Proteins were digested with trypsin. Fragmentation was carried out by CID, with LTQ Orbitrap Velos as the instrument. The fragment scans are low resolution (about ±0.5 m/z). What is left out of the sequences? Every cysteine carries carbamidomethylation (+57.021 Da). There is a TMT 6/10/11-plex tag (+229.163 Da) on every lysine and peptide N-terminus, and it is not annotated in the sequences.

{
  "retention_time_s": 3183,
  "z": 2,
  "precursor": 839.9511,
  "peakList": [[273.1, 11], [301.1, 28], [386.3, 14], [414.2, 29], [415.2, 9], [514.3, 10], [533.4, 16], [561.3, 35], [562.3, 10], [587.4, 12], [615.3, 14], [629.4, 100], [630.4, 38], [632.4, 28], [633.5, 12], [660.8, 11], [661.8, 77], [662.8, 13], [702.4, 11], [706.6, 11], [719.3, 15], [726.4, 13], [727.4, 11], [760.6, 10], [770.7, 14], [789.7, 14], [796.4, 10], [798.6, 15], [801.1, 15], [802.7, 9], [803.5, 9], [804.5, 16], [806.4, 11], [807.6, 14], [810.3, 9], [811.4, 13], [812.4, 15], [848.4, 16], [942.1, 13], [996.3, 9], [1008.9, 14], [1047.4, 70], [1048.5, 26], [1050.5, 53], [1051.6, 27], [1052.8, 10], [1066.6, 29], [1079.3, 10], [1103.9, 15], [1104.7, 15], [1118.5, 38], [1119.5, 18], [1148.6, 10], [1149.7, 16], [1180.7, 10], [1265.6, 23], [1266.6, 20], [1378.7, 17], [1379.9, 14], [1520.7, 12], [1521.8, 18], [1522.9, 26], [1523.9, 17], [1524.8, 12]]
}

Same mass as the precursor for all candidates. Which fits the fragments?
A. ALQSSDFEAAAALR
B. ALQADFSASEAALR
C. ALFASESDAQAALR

C fits best.

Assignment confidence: secure, 99%
Fragment ions: 273.1 (a1), 301.1 (b1), 386.3 (a2), 414.2 (b2), 415.2 (b2 isotope), 533.4 (a3), 561.3 (b3), 562.3 (b3 isotope), 629.4 (y6), 630.4 (y6 isotope), 632.4 (b4), 719.3 (b5), 726.4 (y7-H2O), 848.4 (b6), 1047.4 (y10), 1048.5 (y10 isotope), 1050.5 (b8), 1051.6 (b8 isotope), 1118.5 (y11), 1119.5 (y11 isotope), 1265.6 (y12), 1266.6 (y12 isotope), 1378.7 (y13)